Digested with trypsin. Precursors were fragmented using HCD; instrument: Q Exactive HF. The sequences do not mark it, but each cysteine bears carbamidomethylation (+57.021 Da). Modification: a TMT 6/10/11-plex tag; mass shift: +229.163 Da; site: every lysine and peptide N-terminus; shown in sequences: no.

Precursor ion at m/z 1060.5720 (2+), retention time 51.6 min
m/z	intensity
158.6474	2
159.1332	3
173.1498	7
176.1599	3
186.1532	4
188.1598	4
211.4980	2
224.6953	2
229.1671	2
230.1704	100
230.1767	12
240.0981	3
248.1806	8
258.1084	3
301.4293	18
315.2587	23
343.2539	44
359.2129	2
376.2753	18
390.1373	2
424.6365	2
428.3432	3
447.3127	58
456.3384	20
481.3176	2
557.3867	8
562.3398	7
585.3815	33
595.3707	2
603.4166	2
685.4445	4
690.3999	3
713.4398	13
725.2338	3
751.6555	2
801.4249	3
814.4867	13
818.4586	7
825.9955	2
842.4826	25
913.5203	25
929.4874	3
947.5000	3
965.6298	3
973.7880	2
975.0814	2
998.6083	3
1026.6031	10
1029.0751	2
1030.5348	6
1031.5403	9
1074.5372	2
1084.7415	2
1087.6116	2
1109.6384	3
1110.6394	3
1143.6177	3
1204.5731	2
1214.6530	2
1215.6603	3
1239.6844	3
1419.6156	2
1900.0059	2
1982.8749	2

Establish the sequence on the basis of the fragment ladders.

The neutral mass is 2119.129 Da for the 2+ precursor at m/z 1060.5720.

y ladder, read from the C-terminal end, beginning with water plus a proton (19.018):
y1 376.2753: +357.2575 = K(+229.16)
y2 447.3127: +71.0374 = A
y3 562.3398: +115.0271 = D
y4 690.3999: +128.0601 = Q
y5 818.4586: +128.0587 = Q
y6 947.5000: +129.0414 = E
Remainder from the last y ion to MH+: 1172.64 = an unassigned stretch

The b series is read from the N-terminus and starts from a proton (1.007):
b1 343.2539: +342.2466 = L/I with the terminal +229.16
b2 456.3384: +113.0845 = L/I
b3 585.3815: +129.0431 = E
b4 713.4398: +128.0583 = Q
b5 842.4826: +129.0428 = E
b6 913.5203: +71.0377 = A
b7 1026.6031: +113.0828 = L/I

Joining the ladders at b 1026.6031 and y 947.5000: 147.04 = M(+15.99)

The match is LLEQEALM[+15.9949]EQQDAK (calculated mass 2119.124 Da). The ladders do not distinguish L from I.

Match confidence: 0.99
Labelled peaks:
y1: 376.2753
y2: 447.3127
y3: 562.3398
y4: 690.3999
y5: 818.4586
y6: 947.5000
b1: 343.2539
b2: 456.3384
b3: 585.3815
b4: 713.4398
b5: 842.4826
b6: 913.5203
b7: 1026.6031
y5-NH3: 801.4249
y6-H2O: 929.4874
y7-CH4SO: 1030.5348
y8-CH4SO: 1143.6177
y9-CH4SO: 1214.6530
b8-CH4SO: 1109.6384
a1: 315.2587
a2: 428.3432
a3: 557.3867
a4: 685.4445
a5: 814.4867
a7: 998.6083
int. EQ-H2O: 240.0981
int. EQ: 258.1084
tag ion: 230.1704
b8-CH4SO 13C: 1110.6394
y9-CH4SO 13C: 1215.6603